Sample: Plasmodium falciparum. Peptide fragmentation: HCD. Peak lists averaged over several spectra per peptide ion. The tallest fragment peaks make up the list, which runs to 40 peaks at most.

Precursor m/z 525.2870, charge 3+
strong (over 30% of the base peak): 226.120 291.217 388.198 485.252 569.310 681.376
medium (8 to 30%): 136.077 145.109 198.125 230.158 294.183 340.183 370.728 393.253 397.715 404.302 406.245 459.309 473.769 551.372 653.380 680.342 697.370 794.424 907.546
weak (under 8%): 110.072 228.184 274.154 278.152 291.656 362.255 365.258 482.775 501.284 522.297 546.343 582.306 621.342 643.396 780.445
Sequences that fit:
#1 (+144.10)-ENPPVVPQYDK(+144.10) [99%]
Modifications: an iTRAQ 4-plex tag on the N-terminus and an iTRAQ 4-plex tag on K11
Matched intensity: 76%
Bonds covered: 10 of 10
What each peak is:
136.077: Y immonium
145.109: whole tag
198.125: int PQ-28
226.120: int PQ
274.154: b1
291.217: y1
294.183: int PPV
340.183: y4-18^2
388.198: b2
393.253: int PPVV
397.715: y5^2
406.245: y2
485.252: b3
569.310: y3
582.306: b4
653.380: a5
680.342: y4-17
681.376: b5
697.370: y4
780.445: b6
794.424: y5